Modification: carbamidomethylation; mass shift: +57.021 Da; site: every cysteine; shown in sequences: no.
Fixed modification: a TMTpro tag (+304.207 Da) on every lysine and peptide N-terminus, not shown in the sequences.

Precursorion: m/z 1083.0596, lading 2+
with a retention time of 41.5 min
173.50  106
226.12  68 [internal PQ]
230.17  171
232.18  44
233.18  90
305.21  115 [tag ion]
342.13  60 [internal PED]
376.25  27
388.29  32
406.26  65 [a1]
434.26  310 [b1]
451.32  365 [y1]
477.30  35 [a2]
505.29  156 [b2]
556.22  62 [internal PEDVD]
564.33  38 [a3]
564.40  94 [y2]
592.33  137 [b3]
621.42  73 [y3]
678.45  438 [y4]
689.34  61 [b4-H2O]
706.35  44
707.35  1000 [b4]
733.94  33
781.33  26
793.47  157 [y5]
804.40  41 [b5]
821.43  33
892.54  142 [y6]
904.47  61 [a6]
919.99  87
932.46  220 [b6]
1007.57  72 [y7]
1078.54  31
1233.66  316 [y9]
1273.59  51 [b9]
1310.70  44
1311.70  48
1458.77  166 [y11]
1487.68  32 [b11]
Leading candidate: EASDPQPEDVDGGLK (confidence 0.99)
Mods: only the fixed ones
Calculated mass: 2164.1145 Da
Precursor error: -4.5 ppm
Backbone bonds with an ion: 13 of 14
Precursor neutral mass: 2164.105 Da
Residues the ladder does not order: P7-E8

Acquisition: The analysed material came from Rattus norvegicus. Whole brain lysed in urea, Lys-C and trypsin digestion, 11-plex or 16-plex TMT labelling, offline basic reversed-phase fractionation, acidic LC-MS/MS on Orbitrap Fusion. Conditions of this sample: material: whole brain. Digestion enzyme: trypsin. Fragmentation by HCD; spectra measured on Orbitrap Fusion.